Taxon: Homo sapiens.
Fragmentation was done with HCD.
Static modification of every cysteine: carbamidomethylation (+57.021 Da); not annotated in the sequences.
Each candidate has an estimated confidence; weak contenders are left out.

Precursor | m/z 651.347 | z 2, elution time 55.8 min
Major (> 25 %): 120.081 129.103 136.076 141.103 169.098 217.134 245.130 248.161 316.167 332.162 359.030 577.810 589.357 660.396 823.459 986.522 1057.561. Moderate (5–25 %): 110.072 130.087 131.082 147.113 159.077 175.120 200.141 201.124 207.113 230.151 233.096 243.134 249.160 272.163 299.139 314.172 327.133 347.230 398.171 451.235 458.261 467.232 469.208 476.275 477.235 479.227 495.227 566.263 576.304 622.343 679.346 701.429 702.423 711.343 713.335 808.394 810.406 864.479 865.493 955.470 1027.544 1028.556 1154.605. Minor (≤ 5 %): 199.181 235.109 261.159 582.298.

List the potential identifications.
  FPAYYAIEVTK 0.99

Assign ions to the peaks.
{"120.081": "imm(F)", "129.103": "y1-H2O", "130.087": "y1-NH3", "136.076": "imm(Y)", "141.103": "internal PA-CO", "147.113": "y1", "169.098": "internal PA", "201.124": "internal VT", "207.113": "internal AY-CO", "217.134": "a2", "230.151": "y2-H2O", "235.109": "internal AY", "243.134": "internal IE", "245.130": "b2", "248.161": "y2", "299.139": "internal YY-CO", "314.172": "internal AIE", "316.167": "b3", "327.133": "internal YY", "332.162": "internal PAY", "347.230": "y3", "398.171": "internal AYY", "451.235": "a4", "458.261": "y4-H2O", "469.208": "internal AYYA", "476.275": "y4", "477.235": "internal YAIE", "479.227": "b4", "495.227": "internal PAYY", "566.263": "internal PAYYA", "577.810": "y10^2+", "589.357": "y5", "660.396": "y6", "679.346": "internal PAYYAI", "713.335": "b6", "823.459": "y7", "986.522": "y8", "1057.561": "y9", "1154.605": "y10"}

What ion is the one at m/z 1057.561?
m/z 1057.561 is y9: the last 9 residues (AYYAIEVTK), charge 1+.

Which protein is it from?
C-Jun-amino-terminal kinase-interacting protein 1 (MAPK8IP1, Q9UQF2), residues 539 to 549.

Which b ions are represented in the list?
b2, b3, b4 and b6.

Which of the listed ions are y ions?
y1, y2, y3, y4, y5, y6, y7, y8, y9 and y10.